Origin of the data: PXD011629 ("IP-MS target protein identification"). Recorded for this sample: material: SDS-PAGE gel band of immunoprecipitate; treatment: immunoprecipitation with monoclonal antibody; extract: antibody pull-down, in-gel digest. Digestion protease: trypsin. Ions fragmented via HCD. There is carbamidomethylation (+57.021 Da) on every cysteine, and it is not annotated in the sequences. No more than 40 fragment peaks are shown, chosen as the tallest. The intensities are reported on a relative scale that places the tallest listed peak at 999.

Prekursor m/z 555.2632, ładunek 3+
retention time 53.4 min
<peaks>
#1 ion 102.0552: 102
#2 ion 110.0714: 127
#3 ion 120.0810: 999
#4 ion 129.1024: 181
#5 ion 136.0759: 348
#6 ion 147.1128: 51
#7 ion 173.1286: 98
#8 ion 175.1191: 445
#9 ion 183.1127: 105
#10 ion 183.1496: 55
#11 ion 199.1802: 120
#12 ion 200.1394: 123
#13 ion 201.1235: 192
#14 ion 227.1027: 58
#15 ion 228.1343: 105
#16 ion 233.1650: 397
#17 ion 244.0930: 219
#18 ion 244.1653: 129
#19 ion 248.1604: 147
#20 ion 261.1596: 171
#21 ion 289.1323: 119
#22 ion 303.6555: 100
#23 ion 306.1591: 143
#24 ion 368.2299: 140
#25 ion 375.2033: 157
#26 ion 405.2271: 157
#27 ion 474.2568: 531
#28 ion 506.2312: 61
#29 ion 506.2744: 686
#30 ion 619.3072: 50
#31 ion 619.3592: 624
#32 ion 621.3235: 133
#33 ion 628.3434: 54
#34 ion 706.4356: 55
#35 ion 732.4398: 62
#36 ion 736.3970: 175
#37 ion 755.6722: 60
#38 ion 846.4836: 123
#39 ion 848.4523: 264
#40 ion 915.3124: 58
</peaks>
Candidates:
1. AGDMENAENILTVMR	0.99
Formula: C67H114N20O25S2 | Precursor mass error: -1.7 ppm | Explained intensity: 35% | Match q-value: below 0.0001 | Protein: Leucine-rich PPR motif-containing protein, mitochondrial (LRPPRC, P42704) | Location: 245-259 | Precursor neutral mass: 1662.768 Da
Ion assignments: 102.0552 is Imm-E; 175.1191 is y1; 244.0930 is b3; 289.1323 is y2-NH3; 306.1591 is y2; 405.2271 is y3; 506.2744 is y4; 619.3592 is y5; 732.4398 is y6; 846.4836 is y7; 915.3124 is b9-NH3